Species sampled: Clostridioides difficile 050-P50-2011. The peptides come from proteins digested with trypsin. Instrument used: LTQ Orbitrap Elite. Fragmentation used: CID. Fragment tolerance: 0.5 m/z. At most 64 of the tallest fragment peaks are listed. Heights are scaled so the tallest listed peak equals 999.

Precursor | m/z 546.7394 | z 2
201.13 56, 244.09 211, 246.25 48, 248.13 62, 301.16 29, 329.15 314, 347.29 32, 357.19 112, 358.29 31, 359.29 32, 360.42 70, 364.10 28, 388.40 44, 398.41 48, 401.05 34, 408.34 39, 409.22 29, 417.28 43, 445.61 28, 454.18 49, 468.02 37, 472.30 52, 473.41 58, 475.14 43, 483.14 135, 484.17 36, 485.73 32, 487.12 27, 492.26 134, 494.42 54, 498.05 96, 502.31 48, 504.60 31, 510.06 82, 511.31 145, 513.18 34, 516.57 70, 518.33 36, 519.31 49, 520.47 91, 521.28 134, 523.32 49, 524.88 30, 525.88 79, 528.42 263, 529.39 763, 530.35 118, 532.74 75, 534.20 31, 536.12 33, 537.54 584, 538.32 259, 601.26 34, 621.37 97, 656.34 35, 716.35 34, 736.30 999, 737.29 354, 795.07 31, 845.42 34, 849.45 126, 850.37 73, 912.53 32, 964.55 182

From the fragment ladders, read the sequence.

Precursor neutral mass is 1091.464 Da (m/z 546.7394, charge state 2+).

Here is the y series, read from the C-terminus and starting from water plus a proton (19.018):
y2 248.13: +229.11 = a gap that may be D + N, or K/Q + T (this step gives no order)
y4 492.26: +244.13 = a gap that may be D + E, or F + P, or L/I + M, or M(+15.99) + P (this step gives no order)
y5 621.37: +129.11 = E
y6 736.30: +114.93 = D
y7 849.45: +113.15 = L/I
y8 964.55: +115.10 = D
Step from the last y ion to MH+: 127.92 = a gap that may be K/Q, or A + G (this step gives no order)

Series: b; read from: N-terminus; start: a proton (1.007):
b 244.09: +243.08 = a gap that may be D + K/Q, or E + N, or G + W, or R + S (this step gives no order)
b 357.19: +113.10 = L/I
b 472.30: +115.11 = D
b 601.26: +128.96 = E
b 716.35: +115.09 = D
b 845.42: +129.07 = E
Interval from the last b ion to the full peptide (MH+ less H2O): 229.04 = a gap that may be D + N, or K/Q + T (this step gives no order)

Combined: [127.92]DLDEDE[229.11]. These steps give only the mass of each gap. L = Leu or Ile.

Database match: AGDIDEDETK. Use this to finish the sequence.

127.92: AG, 128.059 by calculation
229.11: TK, 229.143 by calculation
Total: 1091.462 Da calculated, 1091.464 Da from the precursor.

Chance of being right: 0.99
Annotated peaks:
| m/z | ion |
|---|---|
| 244.09 | b3 |
| 248.13 | y2 |
| 329.15 | a4 |
| 357.19 | b4 |
| 358.29 | b4 isotope |
| 359.29 | y3-H2O |
| 454.18 | b5-H2O |
| 472.30 | b5 |
| 483.14 | y8 2+ |
| 492.26 | y4 |
| 511.31 | y9 2+ |
| 537.54 | prec-H2O 2+ |
| 601.26 | b6 |
| 621.37 | y5 |
| 716.35 | b7 |
| 736.30 | y6 |
| 737.29 | y6 isotope |
| 845.42 | b8 |
| 849.45 | y7 |
| 850.37 | y7 isotope |
| 964.55 | y8 |